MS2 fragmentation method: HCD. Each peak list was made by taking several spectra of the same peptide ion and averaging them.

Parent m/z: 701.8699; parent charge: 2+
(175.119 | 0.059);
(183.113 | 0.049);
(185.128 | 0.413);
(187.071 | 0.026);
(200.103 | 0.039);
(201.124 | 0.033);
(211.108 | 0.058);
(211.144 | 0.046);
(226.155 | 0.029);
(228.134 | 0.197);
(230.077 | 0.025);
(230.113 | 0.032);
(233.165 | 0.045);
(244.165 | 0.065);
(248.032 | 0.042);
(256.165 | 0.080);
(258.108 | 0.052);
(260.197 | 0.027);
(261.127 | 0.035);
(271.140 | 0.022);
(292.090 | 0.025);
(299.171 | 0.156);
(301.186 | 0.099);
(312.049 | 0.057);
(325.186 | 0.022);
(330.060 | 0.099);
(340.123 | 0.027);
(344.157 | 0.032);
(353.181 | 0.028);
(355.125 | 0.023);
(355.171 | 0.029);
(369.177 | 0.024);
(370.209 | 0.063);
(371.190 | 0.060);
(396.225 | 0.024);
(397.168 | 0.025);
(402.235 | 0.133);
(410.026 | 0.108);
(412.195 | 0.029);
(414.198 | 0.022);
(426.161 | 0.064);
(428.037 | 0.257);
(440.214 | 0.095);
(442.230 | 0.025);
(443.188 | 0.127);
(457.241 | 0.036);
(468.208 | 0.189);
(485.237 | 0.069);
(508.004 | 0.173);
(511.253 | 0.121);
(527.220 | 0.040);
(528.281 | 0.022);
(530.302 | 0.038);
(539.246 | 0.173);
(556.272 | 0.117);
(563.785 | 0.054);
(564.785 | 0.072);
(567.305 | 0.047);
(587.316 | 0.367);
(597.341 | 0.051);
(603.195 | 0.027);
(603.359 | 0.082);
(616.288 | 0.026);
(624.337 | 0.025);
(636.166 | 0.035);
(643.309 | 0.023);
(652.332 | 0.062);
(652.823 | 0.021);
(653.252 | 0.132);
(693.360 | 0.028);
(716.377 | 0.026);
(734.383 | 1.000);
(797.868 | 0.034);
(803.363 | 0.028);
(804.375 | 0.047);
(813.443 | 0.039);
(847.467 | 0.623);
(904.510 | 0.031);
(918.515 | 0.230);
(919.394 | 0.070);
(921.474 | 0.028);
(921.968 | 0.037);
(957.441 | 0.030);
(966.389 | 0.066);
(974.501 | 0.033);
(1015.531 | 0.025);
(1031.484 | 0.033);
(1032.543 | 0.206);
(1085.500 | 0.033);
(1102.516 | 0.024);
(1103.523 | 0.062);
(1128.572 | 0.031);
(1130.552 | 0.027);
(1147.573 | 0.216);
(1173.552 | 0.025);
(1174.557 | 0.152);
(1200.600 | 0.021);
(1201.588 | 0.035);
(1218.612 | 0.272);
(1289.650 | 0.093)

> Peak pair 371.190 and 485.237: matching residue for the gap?
The observed gap, 114.047, agrees with the residue mass of asparagine (N), 114.043.

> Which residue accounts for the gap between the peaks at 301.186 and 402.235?
Peak-to-peak difference 101.049; matches threonine (T), residue mass 101.048.

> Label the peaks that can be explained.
{"185.128": "b2", "187.071": "AD internal", "226.155": "y2-H2O", "230.077": "DN internal", "230.113": "QT internal", "244.165": "y2", "256.165": "b3", "258.108": "AAD internal", "299.171": "NAI internal", "301.186": "y3", "344.157": "GQTG internal", "353.181": "b4-H2O", "371.190": "b4", "402.235": "y4", "414.198": "DNAI internal", "457.241": "a5", "468.208": "b5-NH3", "485.237": "b5", "528.281": "a6", "539.246": "b6-NH3", "556.272": "b6", "587.316": "y6", "652.332": "b7-NH3", "693.360": "precursor-NH3++", "716.377": "y7-H2O", "734.383": "y7", "847.467": "y8", "1032.543": "y10", "1130.552": "y11-NH3", "1147.573": "y11", "1200.600": "y12-H2O", "1201.588": "y12-NH3", "1218.612": "y12", "1289.650": "y13"}

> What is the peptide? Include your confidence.
1. IAADNAIFGQTGPK	0.99

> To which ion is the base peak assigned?
It is y7 at m/z 734.383: the last 7 residues (FGQTGPK), charge 1+.

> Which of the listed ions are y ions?
y2, y3, y4, y6, y7, y8, y10, y11, y12 and y13.

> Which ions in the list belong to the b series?
b2, b3, b4, b5 and b6.

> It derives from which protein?
1,4-dihydroxy-2-naphthoyl-CoA synthase (menB, P0ABU0), residues 145 to 158.